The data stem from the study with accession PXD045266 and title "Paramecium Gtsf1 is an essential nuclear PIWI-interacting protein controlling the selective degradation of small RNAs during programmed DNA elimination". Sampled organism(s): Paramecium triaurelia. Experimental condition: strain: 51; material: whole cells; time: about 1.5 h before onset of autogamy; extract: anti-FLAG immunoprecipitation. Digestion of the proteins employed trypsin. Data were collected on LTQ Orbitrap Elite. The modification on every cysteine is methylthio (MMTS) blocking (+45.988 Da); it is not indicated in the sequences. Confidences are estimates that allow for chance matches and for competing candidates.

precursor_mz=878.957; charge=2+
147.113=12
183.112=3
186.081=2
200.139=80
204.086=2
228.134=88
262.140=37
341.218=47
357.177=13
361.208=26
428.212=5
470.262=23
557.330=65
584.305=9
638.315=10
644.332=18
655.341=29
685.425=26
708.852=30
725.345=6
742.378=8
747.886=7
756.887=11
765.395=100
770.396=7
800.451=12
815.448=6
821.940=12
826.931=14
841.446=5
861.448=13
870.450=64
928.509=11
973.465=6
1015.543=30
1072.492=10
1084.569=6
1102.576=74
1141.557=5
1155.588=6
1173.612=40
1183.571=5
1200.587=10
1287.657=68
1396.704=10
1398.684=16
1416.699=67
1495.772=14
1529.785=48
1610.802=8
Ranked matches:
  NILENASSQDKPVVDK: 0.99
Modified residues: none | Calculated monoisotopic mass: 1755.9003 Da | Matched intensity: 93% | Backbone bonds with an ion: 14 of 15 | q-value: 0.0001 | Neutral mass: 1755.899 Da | Order taken from the database: P12-V13
Matched peaks: y1 147.113, a2 200.139, b2 228.134, y2 262.140, b3 341.218, internal LEN 357.177, y3 361.208, internal LENA 428.212, b4 470.262, y5 557.330, b5 584.305, b6-NH3 638.315, y12^2 644.332, b6 655.341, y6 685.425, y13^2 708.852, b7-NH3 725.345, b7 742.378, y14-NH3^2 756.887, y14^2 765.395, y7 800.451, y15^2 821.940, precursor-NH3^2 870.450, y8 928.509, y9 1015.543, b10 1072.492, y10-H2O 1084.569, y10 1102.576, y11 1173.612, b11 1200.587, y12 1287.657, b13 1396.704, y13-H2O 1398.684, y13 1416.699, b14 1495.772, y14 1529.785, b15 1610.802